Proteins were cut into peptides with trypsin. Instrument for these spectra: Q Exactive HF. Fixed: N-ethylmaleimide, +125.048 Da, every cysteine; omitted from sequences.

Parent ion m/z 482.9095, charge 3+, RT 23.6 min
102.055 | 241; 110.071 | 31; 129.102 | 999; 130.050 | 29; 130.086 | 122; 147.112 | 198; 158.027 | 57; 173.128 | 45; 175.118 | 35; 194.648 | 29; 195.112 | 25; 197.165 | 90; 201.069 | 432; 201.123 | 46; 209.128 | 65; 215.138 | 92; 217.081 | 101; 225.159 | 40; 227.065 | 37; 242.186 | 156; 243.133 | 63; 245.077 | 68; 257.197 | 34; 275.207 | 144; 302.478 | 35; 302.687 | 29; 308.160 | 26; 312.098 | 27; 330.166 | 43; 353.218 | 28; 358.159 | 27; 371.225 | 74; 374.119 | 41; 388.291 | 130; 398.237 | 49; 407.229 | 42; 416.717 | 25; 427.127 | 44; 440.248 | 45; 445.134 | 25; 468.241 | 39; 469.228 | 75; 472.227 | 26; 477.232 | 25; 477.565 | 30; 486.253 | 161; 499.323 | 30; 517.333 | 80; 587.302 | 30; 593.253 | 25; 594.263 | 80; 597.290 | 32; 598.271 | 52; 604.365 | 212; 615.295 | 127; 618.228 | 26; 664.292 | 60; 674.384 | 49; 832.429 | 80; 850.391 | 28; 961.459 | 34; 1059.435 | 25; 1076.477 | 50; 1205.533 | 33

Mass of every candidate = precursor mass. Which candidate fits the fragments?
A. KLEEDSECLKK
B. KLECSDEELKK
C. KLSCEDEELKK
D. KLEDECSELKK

Answer: D

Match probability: 0.99
Ions assigned: imm E = 102.055, y1-H2O+ = 129.102, y1-NH3+ = 130.086, y1+ = 147.112, y3++ = 194.648, internal LE-CO = 215.138, internal SE = 217.081, b2-NH3+ = 225.159, internal ED-H2O = 227.065, b2+ = 242.186, internal LE = 243.133, internal ED = 245.077, y2-H2O+ = 257.197, y2+ = 275.207, y5++ = 302.687, internal SEL = 330.166, b3-H2O+ = 353.218, internal LED = 358.159, b3+ = 371.225, internal EDE = 374.119, y3+ = 388.291, y6++ = 416.717, b4-H2O+ = 468.241, b4-NH3+ = 469.228, y7-H2O++ = 472.227, prec-NH3+++ = 477.232, prec-NH3+++ iso1 = 477.565, b4+ = 486.253, y4-H2O+ = 499.323, y4+ = 517.333, a5+ = 587.302, y9-H2O++ = 594.263, b5-H2O+ = 597.290, b5-NH3+ = 598.271, y5+ = 604.365, b5+ = 615.295, y6+ = 832.429, y7+ = 961.459, b8+ = 1059.435, y8+ = 1076.477, y9+ = 1205.533